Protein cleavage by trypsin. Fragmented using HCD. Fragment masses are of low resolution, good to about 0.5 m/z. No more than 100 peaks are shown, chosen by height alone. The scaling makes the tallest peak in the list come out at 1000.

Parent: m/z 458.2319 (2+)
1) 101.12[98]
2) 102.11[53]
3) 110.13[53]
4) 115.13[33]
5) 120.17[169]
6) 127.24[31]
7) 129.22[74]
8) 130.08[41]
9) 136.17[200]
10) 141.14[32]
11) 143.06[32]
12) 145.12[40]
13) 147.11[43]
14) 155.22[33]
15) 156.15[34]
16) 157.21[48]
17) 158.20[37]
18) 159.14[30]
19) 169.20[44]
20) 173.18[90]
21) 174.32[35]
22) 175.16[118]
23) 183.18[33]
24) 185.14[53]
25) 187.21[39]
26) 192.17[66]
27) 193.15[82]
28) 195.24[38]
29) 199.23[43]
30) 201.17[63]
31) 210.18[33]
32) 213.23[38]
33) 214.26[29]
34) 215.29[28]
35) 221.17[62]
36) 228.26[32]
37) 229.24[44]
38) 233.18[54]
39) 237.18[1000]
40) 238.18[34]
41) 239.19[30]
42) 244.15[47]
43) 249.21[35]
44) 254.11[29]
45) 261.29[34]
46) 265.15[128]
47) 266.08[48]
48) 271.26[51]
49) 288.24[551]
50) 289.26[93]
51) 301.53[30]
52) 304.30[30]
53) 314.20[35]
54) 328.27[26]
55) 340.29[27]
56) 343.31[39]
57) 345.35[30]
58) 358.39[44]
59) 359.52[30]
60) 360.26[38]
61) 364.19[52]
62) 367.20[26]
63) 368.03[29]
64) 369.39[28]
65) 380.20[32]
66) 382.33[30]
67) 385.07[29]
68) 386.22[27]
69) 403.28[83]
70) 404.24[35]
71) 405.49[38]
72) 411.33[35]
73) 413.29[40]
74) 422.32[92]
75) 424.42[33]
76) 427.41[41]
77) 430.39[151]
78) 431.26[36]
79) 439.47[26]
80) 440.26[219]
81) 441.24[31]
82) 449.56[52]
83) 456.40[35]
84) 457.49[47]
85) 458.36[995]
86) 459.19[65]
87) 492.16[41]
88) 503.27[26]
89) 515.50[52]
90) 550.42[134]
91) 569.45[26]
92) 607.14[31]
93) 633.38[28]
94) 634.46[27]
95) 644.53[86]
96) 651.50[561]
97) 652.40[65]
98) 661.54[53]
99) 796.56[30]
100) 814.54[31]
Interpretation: TYTFDLR
Estimated probability: 99%
Alternative assignments: none
Molecular formula: C42H62N10O13
Calculated monoisotopic mass: 914.4498 Da
Explained intensity: 39%
Cleavages seen: 6 of 6
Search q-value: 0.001
Source protein: Peptide ABC transporter, periplasmic peptide-binding protein, putative (DR_0363, Q9RXF0)
Species: Deinococcus radiodurans
Order taken from the database: none
Matched peaks: 175.16 = y1; 288.24 = y2; 403.28 = y3; 550.42 = y4; 651.50 = y5; 814.54 = y6; 265.15 = b2; 271.26 = y2-NH3; 633.38 = y5-H2O; 237.18 = a2; 120.17 = Imm-F; 136.17 = Imm-Y; 652.40 = y5 M+1